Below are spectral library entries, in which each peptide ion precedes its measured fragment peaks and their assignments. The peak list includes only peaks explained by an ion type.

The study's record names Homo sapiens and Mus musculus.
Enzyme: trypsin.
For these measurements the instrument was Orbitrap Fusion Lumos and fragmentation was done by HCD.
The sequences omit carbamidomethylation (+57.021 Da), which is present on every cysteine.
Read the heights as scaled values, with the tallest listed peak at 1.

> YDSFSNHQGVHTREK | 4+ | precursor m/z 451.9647
147.113 0.289 [y1+] | 175.071 0.358 [int(DS-CO)] | 203.066 0.162 [int(DS)] | 207.113 1.000 [int(SF-CO)] |
235.108 0.149 [int(SF)] | 251.103 0.423 [a2+] | 279.098 0.216 [b2+] | 335.685 0.177 [y5++] |
431.553 0.160 [y11+++] | 469.249 0.125 [y8-NH3++] | 477.760 0.101 [y8++] | 480.577 0.205 [y12+++] |
480.911 0.223 [y12+++ isotope] | 509.587 0.202 [y13+++] | 509.921 0.317 [y13+++ isotope] | 533.304 0.326 [y4+] |
546.289 0.309 [y9++] | 547.928 0.119 [y14+++] | 603.310 0.214 [y10++] | 637.820 0.144 [y11-H2O++] |
638.315 0.389 [y11-NH3++] | 646.826 0.935 [y11++] | 670.362 0.296 [y5+] | 711.850 0.192 [y12-NH3++] |
720.361 0.322 [y12++] | 720.861 0.337 [y12++ isotope] | 826.450 0.333 [y7+] | 954.509 0.241 [y8+]
How sure: 99%

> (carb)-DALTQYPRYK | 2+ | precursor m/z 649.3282
147.113 0.090 [y1+] | 202.082 0.068 [a2+] | 212.066 0.045 [b2-H2O+] | 215.139 0.056 [int(LT)] |
230.077 0.380 [b2+] | 230.113 0.051 [int(TQ)] | 315.167 0.097 [a3+] | 343.162 0.248 [b3+] |
426.201 0.113 [b4-H2O+] | 427.731 0.065 [y6++] | 444.209 0.145 [b4+] | 478.254 0.194 [y7++] |
534.795 0.125 [y8++] | 563.330 0.455 [y4+] | 570.314 0.176 [y9++] | 640.324 0.058 [precursor-H2O++] |
640.820 0.079 [precursor-NH3++] | 726.394 0.393 [y5+] | 837.426 0.063 [y6-NH3+] | 854.452 0.475 [y6+] |
938.472 0.048 [y7-NH3+] | 955.500 1.000 [y7+] | 1068.583 0.107 [y8+]
How sure: 85%